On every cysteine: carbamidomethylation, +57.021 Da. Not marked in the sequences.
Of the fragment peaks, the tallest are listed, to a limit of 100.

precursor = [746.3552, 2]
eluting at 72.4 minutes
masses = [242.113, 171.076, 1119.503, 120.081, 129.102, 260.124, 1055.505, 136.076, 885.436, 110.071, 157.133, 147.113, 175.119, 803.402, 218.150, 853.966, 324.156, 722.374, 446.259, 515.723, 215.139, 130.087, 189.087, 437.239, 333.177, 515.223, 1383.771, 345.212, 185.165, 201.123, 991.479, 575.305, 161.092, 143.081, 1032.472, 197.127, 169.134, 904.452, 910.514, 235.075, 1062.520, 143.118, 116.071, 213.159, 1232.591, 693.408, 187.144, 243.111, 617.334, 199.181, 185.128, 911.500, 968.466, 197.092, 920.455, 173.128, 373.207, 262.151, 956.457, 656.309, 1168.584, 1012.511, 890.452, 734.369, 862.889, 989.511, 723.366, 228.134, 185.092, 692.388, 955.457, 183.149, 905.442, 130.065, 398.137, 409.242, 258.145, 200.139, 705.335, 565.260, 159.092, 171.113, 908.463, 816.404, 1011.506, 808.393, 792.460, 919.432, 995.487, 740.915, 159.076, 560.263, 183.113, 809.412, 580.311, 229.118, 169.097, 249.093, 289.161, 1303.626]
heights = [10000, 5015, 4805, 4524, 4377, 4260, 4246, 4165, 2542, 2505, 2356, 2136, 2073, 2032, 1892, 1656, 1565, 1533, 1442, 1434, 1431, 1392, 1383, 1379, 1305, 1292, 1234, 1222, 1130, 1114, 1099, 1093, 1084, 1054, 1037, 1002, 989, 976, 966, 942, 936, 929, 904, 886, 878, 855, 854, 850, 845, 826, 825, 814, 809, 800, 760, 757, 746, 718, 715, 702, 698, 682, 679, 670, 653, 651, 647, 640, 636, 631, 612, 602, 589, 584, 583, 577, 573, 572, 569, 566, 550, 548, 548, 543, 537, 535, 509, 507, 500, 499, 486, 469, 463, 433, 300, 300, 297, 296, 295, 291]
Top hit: STAISM(ox)YFELDAK
Reliability: 99%
Also possible: none
Elemental formula: C66H102N14O23S
Calculated monoisotopic mass: 1490.6963 Da
Intensity explained: 55%
Residues whose order the peaks leave open: S1-T2
Ions assigned:
242.113  b3-H2O
171.076  b2-H2O
1119.503  y9
120.081  imm. F
129.102  y1-H2O
260.124  b3
1055.505  y9-CH4SO
136.076  imm. Y
885.436  y7
157.133  int(AI-CO)
147.113  y1
218.150  y2
722.374  y6
446.259  y4
130.087  y1-NH3
189.087  b2
333.177  y3
345.212  a4
201.123  y2-NH3
575.305  y5
161.092  a2
1032.472  y8
235.075  int(SM(ox))
1232.591  y10
185.128  int(AI)
373.207  b4
1168.584  y10-CH4SO
398.137  int(SM(ox)Y)
200.139  y2-H2O
229.118  int(LD)
1303.626  y11

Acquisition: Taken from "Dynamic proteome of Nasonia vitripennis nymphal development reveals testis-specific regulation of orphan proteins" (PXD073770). The sample was obtained from Nasonia vitripennis. The peptides result from digestion with trypsin. Mass spectrometer: Q Exactive HF.